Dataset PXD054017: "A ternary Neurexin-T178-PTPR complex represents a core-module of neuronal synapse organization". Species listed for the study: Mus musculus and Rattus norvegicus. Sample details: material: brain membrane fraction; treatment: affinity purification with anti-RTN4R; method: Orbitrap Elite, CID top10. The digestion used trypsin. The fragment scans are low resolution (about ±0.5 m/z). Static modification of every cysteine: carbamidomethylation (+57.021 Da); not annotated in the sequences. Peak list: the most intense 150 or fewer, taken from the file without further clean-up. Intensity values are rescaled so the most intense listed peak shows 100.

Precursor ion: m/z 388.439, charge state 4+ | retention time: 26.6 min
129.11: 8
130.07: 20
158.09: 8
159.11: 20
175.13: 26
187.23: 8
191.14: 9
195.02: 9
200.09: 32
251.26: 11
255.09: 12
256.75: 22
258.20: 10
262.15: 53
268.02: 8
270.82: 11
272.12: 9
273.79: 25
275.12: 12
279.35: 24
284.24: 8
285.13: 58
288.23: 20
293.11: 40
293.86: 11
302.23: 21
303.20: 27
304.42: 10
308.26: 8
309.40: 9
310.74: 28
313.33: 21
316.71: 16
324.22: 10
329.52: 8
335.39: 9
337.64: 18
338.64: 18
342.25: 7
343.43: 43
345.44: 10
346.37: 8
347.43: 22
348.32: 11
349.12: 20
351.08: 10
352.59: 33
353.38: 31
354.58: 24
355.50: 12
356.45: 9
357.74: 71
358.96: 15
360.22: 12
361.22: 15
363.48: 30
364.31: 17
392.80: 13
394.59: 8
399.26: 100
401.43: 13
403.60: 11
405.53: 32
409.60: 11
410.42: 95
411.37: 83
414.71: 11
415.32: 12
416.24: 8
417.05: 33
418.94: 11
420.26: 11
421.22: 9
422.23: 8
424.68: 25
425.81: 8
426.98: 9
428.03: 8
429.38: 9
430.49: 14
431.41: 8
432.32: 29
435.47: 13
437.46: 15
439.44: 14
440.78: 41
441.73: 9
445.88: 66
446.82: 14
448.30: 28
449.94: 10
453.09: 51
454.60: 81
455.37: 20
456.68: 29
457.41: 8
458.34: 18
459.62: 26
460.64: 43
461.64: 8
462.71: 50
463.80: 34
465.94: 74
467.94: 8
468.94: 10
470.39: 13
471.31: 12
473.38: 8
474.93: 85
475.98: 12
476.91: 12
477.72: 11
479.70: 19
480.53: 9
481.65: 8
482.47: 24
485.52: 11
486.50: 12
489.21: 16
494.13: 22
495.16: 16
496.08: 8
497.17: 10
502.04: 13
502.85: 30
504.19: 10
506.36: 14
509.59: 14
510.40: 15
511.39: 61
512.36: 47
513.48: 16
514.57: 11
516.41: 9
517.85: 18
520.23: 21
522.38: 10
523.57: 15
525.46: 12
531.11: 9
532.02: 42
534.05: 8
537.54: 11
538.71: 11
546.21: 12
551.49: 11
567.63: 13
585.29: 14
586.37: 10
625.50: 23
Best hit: (fo)-HHWNEGHLIHSR [highly likely]
PTMs: formylation on the N-terminus
Molecular formula: C68H95N25O18
Calculated monoisotopic mass: 1549.7287 Da
Explained intensity: 16%
Backbone bonds with an ion: 8 of 11
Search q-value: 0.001
Protein match: NHS-like protein 1 (Nhsl1, Q8CAF4)
Protein positions: 469-480
Organism: Mus musculus
Precursor neutral mass: 1549.727 Da
Peak identities:
  158.09 y1-NH3
  159.11 immonium W
  175.13 y1
  262.15 y2
  303.20 b2
  399.26 y3
  410.42 y7 2+
  474.93 y8 2+
  489.21 b3
  532.02 y9 2+
  625.50 y5